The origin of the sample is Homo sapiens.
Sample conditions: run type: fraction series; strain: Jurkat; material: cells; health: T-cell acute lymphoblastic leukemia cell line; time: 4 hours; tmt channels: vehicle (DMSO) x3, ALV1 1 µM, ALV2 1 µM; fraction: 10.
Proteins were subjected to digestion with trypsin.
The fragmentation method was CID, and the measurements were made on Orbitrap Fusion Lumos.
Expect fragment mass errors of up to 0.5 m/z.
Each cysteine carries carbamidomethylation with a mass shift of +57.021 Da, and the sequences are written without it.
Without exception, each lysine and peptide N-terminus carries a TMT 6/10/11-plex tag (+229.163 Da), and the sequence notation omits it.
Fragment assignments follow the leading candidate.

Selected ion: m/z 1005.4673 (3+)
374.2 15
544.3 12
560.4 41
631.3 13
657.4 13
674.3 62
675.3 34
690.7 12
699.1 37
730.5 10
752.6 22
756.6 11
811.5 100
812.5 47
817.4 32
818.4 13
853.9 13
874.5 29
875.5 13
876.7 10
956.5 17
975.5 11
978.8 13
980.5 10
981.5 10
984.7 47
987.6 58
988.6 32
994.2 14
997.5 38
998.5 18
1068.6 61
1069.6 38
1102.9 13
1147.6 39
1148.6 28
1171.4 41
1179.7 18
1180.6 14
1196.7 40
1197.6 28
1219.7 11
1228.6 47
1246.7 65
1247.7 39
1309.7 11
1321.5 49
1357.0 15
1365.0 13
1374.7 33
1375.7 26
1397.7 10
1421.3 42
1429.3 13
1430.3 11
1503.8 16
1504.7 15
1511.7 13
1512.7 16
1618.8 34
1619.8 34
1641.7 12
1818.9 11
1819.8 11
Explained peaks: y3 at 374.2; y5 at 560.4; y6 at 674.3; y7 at 811.5; y8 at 997.5; y9 at 1068.6; y10 at 1196.7; y11 at 1309.7; y12^2 at 699.1; y13 at 1511.7; y13^2 at 756.6; y23^2 at 1365.0; b3 at 544.3; b4 at 631.3; b5 at 817.4; b6 at 874.5; b7 at 987.6; b8 at 1147.6; b9 at 1246.7; b10 at 1374.7; b11 at 1503.8; b11^2 at 752.6; b12 at 1618.8; b13^2 at 853.9; b14 at 1818.9; b17^2 at 1102.9; b18^2 at 1171.4; b21^2 at 1321.5; b22^2 at 1357.0; y6-NH3 at 657.4; y8-NH3 at 980.5; y6+i at 675.3; y7+i at 812.5; b5+i at 818.4; b6+i at 875.5; b7+i at 988.6; y8+i at 998.5; y9+i at 1069.6; b8+i at 1148.6; y10+i at 1197.6; b9+i at 1247.7; b10+i at 1375.7; b11+i at 1504.7; b12+i at 1619.8; b14+i at 1819.8
Candidate: GPCSWGLCVQEDSLQAWHNGEAQR
How sure: confident, 99%
Other candidates: none in contention
Modifications: only the fixed ones | Formula: C125[13C]4H193N38[15N]O41S2 | Monoisotopic mass: 3013.3762 Da | Matched intensity: 80% | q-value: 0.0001 | From protein: E3 ubiquitin-protein ligase TRIM65 (TRIM65, Q6PJ69) | Residues: 419-442 | Species: Homo sapiens | Neutral mass: 3013.380 Da